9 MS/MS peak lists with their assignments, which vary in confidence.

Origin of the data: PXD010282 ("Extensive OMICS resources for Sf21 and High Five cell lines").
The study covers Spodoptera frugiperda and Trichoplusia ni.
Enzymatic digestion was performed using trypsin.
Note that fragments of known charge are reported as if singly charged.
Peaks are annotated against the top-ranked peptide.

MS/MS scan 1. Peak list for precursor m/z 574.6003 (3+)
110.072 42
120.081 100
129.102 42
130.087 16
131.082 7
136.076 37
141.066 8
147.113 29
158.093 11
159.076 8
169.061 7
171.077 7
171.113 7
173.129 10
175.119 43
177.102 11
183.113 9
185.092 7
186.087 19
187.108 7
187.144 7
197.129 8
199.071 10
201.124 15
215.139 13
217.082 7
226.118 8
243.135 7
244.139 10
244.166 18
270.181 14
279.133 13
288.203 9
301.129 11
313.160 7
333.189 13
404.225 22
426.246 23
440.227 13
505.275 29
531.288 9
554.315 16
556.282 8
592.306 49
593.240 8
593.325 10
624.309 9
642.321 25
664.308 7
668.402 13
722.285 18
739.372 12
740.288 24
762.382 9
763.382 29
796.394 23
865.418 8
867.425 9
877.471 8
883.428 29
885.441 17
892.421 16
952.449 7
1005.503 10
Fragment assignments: 175.119 (y1 +R) | 333.189 (y3 +SA) | 404.225 (y4 +A) | 505.275 (y5 +T) | 592.306 (y6 +S) | 739.372 (y7 +F) | 796.394 (y8 +G) | 883.428 (y9 +S) | 244.139 (b2 +RS) | 740.288 (b6) | 158.093 (y1-NH3) | 865.418 (y9-H2O) | 313.160 (b3-H3PO4) | 426.246 (b4-H3PO4) | 593.240 (b5-H2O) | 642.321 (b6-H3PO4) | 722.285 (b6-H2O) | 885.441 (b9-H3PO4) | 131.082 (internal-AS-CO) | 141.066 (internal-AS-H2O) | 159.076 (internal-AS) | 173.129 (internal-LS-CO) | 183.113 (internal-LS-H2O) | 187.108 (internal-VS) | 199.071 (internal-SE-H2O) | 201.124 (internal-LS) | 217.082 (internal-SE) | 120.081 (imm. F)
Candidate sequences:
1. RSS(+79.97)LSEVSGFSTASAR (75%)
2. RS(+79.97)SLSEVSGFSTASAR (20%)
The site of the modification is ambiguous.

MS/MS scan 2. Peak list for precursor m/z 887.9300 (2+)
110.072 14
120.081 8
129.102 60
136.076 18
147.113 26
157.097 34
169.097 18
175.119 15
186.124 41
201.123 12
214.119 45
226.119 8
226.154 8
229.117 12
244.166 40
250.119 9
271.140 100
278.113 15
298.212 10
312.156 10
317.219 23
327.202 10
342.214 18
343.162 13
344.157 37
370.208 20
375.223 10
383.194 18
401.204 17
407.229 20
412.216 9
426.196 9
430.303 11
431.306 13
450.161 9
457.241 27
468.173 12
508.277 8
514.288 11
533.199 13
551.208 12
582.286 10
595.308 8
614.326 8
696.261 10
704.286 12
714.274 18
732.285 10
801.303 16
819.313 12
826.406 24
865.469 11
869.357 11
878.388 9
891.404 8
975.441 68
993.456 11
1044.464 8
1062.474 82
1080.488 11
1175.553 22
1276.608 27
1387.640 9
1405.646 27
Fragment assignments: none
Candidate sequences: no reliable match

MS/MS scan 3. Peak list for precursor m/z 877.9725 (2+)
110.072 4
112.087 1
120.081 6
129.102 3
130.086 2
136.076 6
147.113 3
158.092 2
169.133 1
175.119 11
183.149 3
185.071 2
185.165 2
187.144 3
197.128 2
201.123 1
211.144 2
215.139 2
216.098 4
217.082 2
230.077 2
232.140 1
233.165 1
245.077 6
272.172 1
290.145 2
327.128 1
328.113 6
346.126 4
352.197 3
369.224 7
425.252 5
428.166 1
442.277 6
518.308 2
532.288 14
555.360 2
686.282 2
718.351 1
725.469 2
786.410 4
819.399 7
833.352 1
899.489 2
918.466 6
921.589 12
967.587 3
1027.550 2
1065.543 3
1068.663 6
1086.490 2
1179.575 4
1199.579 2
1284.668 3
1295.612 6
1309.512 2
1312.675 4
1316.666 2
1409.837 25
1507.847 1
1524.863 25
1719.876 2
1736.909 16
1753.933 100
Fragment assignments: 175.119 (y1 +R) | 232.140 (y2 +G) | 442.277 (y4 +PL) | 555.360 (y5 +L) | 725.469 (y7 +GI) | 921.589 (y9 +PV) | 1068.663 (y10 +F) | 1409.837 (y13 +ANR) | 1524.863 (y14 +D) | 230.077 (b2 +ND) | 686.282 (b6) | 833.352 (b7 +F) | 1086.490 (b10 +PVG) | 1199.579 (b11 +I) | 1312.675 (b12 +L) | 158.092 (y1-NH3) | 425.252 (y4-NH3) | 1507.847 (y14-NH3) | 1284.668 (a12) | 1753.933 (precursor) | 112.087 (imm. R-NH3) | 120.081 (imm. F)
Candidate sequences:
1. NDDANRFPVGILPLGR as its M+1 isotope (99%)

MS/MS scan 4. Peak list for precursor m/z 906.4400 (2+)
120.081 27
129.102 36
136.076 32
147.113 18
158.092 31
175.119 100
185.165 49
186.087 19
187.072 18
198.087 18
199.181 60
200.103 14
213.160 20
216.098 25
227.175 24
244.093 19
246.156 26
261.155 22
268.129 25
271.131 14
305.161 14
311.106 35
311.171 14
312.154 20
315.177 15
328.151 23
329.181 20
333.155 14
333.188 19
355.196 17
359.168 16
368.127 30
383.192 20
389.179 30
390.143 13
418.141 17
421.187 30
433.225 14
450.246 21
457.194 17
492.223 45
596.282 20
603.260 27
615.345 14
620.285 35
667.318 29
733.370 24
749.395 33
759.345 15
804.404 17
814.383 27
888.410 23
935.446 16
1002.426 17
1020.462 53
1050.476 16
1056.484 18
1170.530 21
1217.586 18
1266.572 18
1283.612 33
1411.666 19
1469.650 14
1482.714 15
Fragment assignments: 147.113 (y1 +K) | 261.155 (y2 +N) | 421.187 (y3 +C(+57.02)) | 492.223 (y4 +A) | 620.285 (y5 +Q) | 733.370 (y6 +I) | 804.404 (y7 +A) | 935.446 (y8 +M) | 1050.476 (y9 +D) | 1469.650 (y13) | 213.160 (b2 +LV) | 129.102 (y1-H2O) | 603.260 (y5-NH3) | 185.165 (a2) | 333.155 (internal-QGF) | 120.081 (imm. F)
Candidate sequences:
1. LVQGFSQDMAIQAC(+57.02)NK as its M+2 isotope (99%)

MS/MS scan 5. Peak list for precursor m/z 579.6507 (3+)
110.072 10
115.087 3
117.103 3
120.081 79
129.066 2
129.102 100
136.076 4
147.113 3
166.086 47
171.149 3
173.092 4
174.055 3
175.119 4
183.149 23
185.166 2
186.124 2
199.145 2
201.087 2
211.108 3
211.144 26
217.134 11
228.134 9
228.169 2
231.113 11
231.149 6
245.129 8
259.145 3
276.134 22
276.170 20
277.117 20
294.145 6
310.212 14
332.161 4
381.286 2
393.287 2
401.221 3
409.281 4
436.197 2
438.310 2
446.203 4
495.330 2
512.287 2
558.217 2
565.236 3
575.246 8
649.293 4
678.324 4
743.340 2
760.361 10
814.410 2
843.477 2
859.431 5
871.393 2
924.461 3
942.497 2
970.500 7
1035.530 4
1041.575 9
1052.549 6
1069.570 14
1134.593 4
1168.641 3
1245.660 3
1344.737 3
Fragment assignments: 166.086 (y1 +F) | 294.145 (y2 +Q) | 276.170 (b2 +FK) | 1035.530 (b9) | 1245.660 (b11 +PL) | 1344.737 (b12 +V) | 276.134 (y2-H2O) | 277.117 (y2-NH3) | 259.145 (b2-NH3) | 310.212 (internal-PLV) | 332.161 (internal-PFS) | 409.281 (internal-PLVV) | 438.310 (internal-KPLV) | 446.203 (internal-PFSN) | 575.246 (internal-PFSNE) | 120.081 (imm. F)
Candidate sequences:
1. FKPFSNEGKPLVVQF (90%)

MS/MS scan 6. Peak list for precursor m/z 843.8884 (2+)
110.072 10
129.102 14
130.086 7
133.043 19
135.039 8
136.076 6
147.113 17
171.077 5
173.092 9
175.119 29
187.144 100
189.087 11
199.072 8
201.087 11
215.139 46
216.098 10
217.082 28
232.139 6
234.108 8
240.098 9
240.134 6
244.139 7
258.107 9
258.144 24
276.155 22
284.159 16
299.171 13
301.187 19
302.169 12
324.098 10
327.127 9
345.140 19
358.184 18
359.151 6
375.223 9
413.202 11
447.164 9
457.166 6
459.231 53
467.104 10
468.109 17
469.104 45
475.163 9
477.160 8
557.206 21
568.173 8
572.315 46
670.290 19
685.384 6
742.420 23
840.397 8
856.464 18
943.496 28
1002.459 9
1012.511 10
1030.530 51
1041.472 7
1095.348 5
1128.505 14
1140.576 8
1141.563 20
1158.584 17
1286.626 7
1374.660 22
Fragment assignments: 175.119 (y1 +R) | 557.206 (y4 +TNS(+79.97)) | 670.290 (y5 +I) | 840.397 (y7 +GI) | 1041.472 (y9 +SN) | 1128.505 (y10 +S) | 215.139 (b2 +TL) | 302.169 (b3 +S) | 244.139 (y2-H3PO4) | 358.184 (y3-H3PO4) | 459.231 (y4-H3PO4) | 572.315 (y5-H3PO4) | 742.420 (y7-H3PO4) | 856.464 (y8-H3PO4) | 943.496 (y9-H3PO4) | 1030.530 (y10-H3PO4) | 1158.584 (y11-H3PO4) | 1374.660 (y13-H3PO4) | 284.159 (b3-H2O) | 413.202 (b4-H2O) | 187.144 (a2) | 189.087 (internal-SE-CO) | 199.072 (internal-SE-H2O) | 216.098 (internal-QS) | 217.082 (internal-SE) | 240.098 (internal-EQ-H2O) | 258.107 (internal-EQ) | 327.127 (internal-SEQ-H2O) | 345.140 (internal-SEQ)
Candidate sequences:
1. TLSEQSSNGIITNS(+79.97)R (99%)

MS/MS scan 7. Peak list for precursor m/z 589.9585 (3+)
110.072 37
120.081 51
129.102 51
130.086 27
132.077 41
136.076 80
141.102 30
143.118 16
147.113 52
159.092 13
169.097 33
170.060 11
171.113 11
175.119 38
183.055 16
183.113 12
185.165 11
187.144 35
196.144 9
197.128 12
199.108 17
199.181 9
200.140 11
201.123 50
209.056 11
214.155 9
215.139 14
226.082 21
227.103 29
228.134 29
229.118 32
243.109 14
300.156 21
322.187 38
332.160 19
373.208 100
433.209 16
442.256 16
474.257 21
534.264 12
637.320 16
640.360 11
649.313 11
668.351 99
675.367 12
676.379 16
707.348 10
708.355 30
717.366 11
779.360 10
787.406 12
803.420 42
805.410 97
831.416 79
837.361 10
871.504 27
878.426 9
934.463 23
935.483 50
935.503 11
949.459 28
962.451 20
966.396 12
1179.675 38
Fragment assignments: 147.113 (y1 +K) | 373.208 (y3 +PE) | 474.257 (y4 +T) | 637.320 (y5 +Y) | 708.355 (y6 +A) | 805.410 (y7 +P) | 442.256 (b3 +WVR) | 668.351 (b5 +PE) | 831.416 (b6 +Y) | 962.451 (b7 +M) | 129.102 (y1-H2O) | 130.086 (y1-NH3) | 229.118 (y4-NH3^2) | 787.406 (y7-H2O) | 640.360 (a5) | 803.420 (a6) | 934.463 (a7) | 332.160 (internal-PAY) | 433.209 (internal-PAYT) | 136.076 (imm. Y) | 159.092 (imm. W)
Candidate sequences:
1. WVRPEYMPAYTPEK as its M+1 isotope (99%)

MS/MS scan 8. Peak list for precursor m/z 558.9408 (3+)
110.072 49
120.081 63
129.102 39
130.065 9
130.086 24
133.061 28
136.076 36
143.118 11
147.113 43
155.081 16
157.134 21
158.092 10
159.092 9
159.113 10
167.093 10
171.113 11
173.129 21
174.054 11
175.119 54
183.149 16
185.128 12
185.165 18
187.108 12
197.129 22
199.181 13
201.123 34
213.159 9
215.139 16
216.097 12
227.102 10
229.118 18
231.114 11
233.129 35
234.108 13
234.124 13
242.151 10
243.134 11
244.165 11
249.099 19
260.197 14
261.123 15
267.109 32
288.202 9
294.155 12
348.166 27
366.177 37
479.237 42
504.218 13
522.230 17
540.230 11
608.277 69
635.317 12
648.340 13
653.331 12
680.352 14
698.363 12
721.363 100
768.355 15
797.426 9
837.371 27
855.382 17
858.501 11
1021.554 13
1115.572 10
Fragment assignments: 175.119 (y1 +R) | 479.237 (y3 +NW(+3.99)) | 608.277 (y4 +E) | 721.363 (y5 +L) | 267.109 (b2 +EH) | 366.177 (b3 +V) | 653.331 (b6 +SSL) | 768.355 (b7 +D) | 855.382 (b8 +S) | 158.092 (y1-NH3) | 249.099 (b2-H2O) | 348.166 (b3-H2O) | 522.230 (b5-H2O) | 635.317 (b6-H2O) | 837.371 (b8-H2O) | 159.113 (internal-VS-CO) | 173.129 (internal-SL-CO) | 185.165 (internal-VL-CO) | 187.108 (internal-VS) | 201.123 (internal-SL) | 213.159 (internal-VL) | 215.139 (internal-LE-CO) | 229.118 (internal-LD) | 243.134 (internal-LE) | 110.072 (imm. H) | 159.092 (imm. W)
Candidate sequences:
1. EHVSSLDSVLENW(+3.99)R (90%)

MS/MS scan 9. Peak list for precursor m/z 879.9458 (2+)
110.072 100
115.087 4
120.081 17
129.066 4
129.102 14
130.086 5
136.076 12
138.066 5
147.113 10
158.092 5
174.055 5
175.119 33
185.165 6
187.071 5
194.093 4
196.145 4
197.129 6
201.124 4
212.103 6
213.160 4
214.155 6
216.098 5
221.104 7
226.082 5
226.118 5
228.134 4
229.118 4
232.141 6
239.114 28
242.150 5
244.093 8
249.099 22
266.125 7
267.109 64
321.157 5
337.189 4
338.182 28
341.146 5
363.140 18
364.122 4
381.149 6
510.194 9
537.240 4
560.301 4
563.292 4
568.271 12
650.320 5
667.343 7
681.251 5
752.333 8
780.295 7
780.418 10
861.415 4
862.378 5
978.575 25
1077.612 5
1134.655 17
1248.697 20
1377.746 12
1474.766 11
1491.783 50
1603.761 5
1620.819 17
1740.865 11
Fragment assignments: 175.119 (y1 +R) | 338.182 (y2 +Y) | 568.271 (y4 +TE) | 667.343 (y5 +V) | 780.418 (y6 +L) | 978.575 (y8 +VV) | 1077.612 (y9 +V) | 1134.655 (y10 +G) | 1248.697 (y11 +N) | 1377.746 (y12 +E) | 1491.783 (y13 +N) | 1620.819 (y14 +E) | 267.109 (b2 +HE) | 381.149 (b3 +N) | 510.194 (b4 +E) | 681.251 (b6 +NG) | 158.092 (y1-NH3) | 321.157 (y2-NH3) | 650.320 (y5-NH3) | 1474.766 (y13-NH3) | 249.099 (b2-H2O) | 363.140 (b3-H2O) | 364.122 (b3-NH3) | 862.378 (b8-NH3) | 239.114 (a2) | 185.165 (internal-VL-CO) | 201.124 (internal-VT) | 213.160 (internal-VL) | 216.098 (internal-EN-CO) | 226.082 (internal-EN-H2O) | 244.093 (internal-EN) | 110.072 (imm. H) | 136.076 (imm. Y)
Candidate sequences:
1. HENENGVVVLVTEYR as its M+1 isotope (99%)